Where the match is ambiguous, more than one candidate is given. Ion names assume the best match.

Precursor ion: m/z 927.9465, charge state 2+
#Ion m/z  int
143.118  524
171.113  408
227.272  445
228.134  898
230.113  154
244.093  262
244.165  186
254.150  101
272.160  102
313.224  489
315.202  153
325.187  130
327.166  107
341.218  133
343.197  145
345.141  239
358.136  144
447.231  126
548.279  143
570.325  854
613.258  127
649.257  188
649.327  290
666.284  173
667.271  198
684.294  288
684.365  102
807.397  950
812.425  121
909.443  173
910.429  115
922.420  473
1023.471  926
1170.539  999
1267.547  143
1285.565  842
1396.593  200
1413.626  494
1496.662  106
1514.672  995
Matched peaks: 447.23: y4, 548.28: y5, 649.33: y6, 807.40: y8, 922.42: y9, 1023.47: y10, 1170.54: y11, 1285.57: y12, 1413.63: y13, 1514.67: y14, 171.11: b2, 228.13: b3, 341.22: b4, 570.33: b6, 1267.55: y12-H2O, 1396.59: y13-NH3, 1496.66: y14-H2O, 143.12: a2, 313.22: a4, 230.11: internal TQ, 244.09: internal QD, 254.15: internal GIT-H2O, 272.16: internal GIT, 325.19: internal ITQ-H2O, 343.20: internal ITQ, 345.14: internal TQD
Call: VAGITQDFTDGTTTNTGR (99%)
Modified residues: none | Formula: C76H123N23O31 | Monoisotopic mass: 1853.8755 Da | Share of listed intensity explained: 82% | Backbone bonds with an ion: 12 of 17 | Residues the ladder does not order: V1-A2, G11-T12, N15-R18

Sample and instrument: For digestion, trypsin was used. The data were collected using HCD fragmentation.